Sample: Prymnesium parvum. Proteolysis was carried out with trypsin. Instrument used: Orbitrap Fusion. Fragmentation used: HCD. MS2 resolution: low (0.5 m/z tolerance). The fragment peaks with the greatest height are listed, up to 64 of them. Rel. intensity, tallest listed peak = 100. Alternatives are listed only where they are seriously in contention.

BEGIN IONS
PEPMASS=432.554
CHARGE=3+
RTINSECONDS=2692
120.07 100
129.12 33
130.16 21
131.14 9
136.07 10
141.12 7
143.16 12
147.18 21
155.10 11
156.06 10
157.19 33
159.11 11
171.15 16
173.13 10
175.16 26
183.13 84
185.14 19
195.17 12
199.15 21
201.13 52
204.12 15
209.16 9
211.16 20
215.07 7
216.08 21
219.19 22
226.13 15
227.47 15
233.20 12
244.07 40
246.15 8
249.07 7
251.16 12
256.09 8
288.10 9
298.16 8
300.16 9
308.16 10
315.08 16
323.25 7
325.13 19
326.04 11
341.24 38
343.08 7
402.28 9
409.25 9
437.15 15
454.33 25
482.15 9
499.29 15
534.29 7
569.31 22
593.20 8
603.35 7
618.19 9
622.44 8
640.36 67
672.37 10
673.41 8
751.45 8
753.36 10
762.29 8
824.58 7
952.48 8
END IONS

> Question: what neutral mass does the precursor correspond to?
With 1.00728 as the proton mass, (m/z − 1.00728) × 3 = 1294.640 Da.

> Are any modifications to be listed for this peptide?
No, none to report.

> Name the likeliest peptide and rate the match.
EVNEAIADLHGK, 99%

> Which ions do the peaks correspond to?
129.12: y1-H2O
147.18: y1
171.15: y3++
201.13: a2
204.12: y2
211.16: b2-H2O
323.25: y3-H2O
325.13: b3-H2O
341.24: y3
343.08: b3
454.33: y4
534.29: y10++
569.31: y5
640.36: y6
753.36: y7
824.58: y8

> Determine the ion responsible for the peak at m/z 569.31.
You are looking at y5 at m/z 569.31, which corresponds to the last 5 residues (DLHGK), charge 1+.

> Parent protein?
Enoyl reductase (ER) domain-containing protein (AB1Y20_001102, A0AB34KB08), residues 356 to 367.